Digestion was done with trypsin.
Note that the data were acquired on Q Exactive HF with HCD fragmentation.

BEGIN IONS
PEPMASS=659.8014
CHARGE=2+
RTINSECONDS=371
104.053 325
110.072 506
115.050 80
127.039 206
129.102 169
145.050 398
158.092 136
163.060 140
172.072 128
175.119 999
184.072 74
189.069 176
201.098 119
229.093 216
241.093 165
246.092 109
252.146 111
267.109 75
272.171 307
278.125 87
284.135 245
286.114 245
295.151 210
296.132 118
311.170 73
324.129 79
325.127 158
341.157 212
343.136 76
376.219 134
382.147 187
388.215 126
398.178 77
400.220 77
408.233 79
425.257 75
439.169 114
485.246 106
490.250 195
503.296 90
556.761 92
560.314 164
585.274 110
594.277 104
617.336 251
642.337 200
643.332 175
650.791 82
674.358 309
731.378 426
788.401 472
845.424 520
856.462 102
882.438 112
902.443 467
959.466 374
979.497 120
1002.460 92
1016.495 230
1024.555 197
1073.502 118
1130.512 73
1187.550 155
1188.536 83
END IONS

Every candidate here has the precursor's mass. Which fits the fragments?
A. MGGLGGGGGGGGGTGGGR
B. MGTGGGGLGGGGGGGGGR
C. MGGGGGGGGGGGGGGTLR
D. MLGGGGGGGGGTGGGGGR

C
Count of matched b and y ions: 7 for A, 5 for B, 16 for C and 3 for D.

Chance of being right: 99%
Explained peaks: 104.053: M immonium, 115.050: GG internal, 158.092: y1-17, 172.072: GGG internal, 175.119: y1, 189.069: b2, 229.093: GGGG internal, 246.092: b3, 503.296: y5, 556.761: y16-18^2, 560.314: y6, 585.274: y17-18^2, 594.277: y17^2, 617.336: y7, 650.791: parent-18^2, 674.358: y8, 731.378: y9, 788.401: y10, 845.424: y11, 902.443: y12, 959.466: y13, 1016.495: y14, 1073.502: y15, 1187.550: y17